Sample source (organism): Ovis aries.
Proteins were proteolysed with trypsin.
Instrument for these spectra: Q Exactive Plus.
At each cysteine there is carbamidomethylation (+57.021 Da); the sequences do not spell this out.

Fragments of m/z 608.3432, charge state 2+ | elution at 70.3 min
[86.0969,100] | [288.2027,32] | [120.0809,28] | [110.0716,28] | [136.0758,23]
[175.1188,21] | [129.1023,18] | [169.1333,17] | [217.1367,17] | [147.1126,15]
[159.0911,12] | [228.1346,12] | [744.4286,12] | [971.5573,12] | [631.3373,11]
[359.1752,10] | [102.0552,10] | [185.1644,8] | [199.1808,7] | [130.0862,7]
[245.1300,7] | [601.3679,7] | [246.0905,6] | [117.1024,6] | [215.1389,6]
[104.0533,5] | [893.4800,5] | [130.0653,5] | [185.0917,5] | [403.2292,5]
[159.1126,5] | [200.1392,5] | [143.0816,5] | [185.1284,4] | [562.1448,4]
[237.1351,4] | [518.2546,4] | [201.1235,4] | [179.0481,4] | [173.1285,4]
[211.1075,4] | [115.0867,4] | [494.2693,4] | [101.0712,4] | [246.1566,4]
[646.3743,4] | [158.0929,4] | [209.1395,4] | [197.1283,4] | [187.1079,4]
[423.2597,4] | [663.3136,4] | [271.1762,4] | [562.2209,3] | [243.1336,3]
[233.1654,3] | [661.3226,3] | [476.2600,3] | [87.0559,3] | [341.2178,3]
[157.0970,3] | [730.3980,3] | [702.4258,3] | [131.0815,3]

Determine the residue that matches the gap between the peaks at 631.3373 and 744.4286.
Observed 113.0913, residue mass 113.0841, matched to leucine or isoleucine (L/I).

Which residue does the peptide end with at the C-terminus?
It is arginine (R).

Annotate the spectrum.
- y1 +R, 175.1188
- y2 +I, 288.2027
- y3 +D, 403.2292
- y4 +D, 518.2546
- y5 +I, 631.3373
- y6 +L, 744.4286
- y8 +NL, 971.5573
- b2 +IM, 245.1300
- b3 +N, 359.1752
- y1-NH3, 158.0929
- y2-NH3, 271.1762
- a2, 217.1367
- NL-CO internal, 200.1392
- NL internal, 228.1346
- MN internal, 246.0905
- NLL internal, 341.2178
- immonium L/I, 86.0969
- immonium N, 87.0559
- immonium M, 104.0533

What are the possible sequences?
1. IMNLLIDDIR: confident, 99%

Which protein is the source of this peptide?
Cilia- and flagella-associated protein 57 (JEQ12_000227, A0A836APF6), residues 455 to 464 (shared; other genes: 1).

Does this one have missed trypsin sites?
No.